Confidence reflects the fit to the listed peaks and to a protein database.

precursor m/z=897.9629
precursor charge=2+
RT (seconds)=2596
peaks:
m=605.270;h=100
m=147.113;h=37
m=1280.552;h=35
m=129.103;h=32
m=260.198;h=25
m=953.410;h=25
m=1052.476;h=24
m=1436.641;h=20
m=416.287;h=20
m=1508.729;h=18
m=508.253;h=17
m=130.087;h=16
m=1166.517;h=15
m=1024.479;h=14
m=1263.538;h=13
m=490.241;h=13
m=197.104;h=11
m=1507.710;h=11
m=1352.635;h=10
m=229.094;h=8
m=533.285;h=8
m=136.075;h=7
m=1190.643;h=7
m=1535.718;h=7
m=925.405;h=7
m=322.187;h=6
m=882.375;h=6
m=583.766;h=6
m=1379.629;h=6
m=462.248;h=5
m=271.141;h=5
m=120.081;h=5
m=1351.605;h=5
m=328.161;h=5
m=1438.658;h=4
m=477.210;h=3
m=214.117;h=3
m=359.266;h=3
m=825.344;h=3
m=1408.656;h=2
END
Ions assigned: y1 = 147.113, y2 = 260.198, y3 = 359.266, y4 = 416.287, y12 = 1190.643, b4 = 490.241, b5 = 605.270, b7 = 825.344, b8 = 882.375, b9 = 953.410, b9(2+) = 477.210, b10 = 1052.476, b11 = 1166.517, b11(2+) = 583.766, b12 = 1280.552, b13 = 1379.629, b14 = 1436.641, b15 = 1535.718, y1-H2O = 129.103, y1-NH3 = 130.087, b2-NH3 = 197.104, b12-NH3 = 1263.538, a4 = 462.248, a10 = 1024.479, a14 = 1408.656, int VN = 214.117, int NN = 229.094, int NVG = 271.141, int VNN = 328.161, Imm-F = 120.081, Imm-Y = 136.075
Best candidate: GRFEDGYGAVNNVGVIK (prob. 0.99)
PTMs: none; Formula: C79H123N23O25; Monoisotopic mass: 1793.9060 Da; Precursor mass error: +2.9 ppm; Explained intensity: 85%; From protein: Flagellar filament outer layer protein (flaA, A0A0B7GZY3); Position in protein: 167-183; Observed mass: 1793.911 Da; Residues whose order the peaks leave open: G1-E4, G6-Y7

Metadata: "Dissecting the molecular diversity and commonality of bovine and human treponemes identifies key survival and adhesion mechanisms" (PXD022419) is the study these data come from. Sample details: material: cell pellet. Proteins were proteolysed with trypsin. Analysis was carried out on Q Exactive.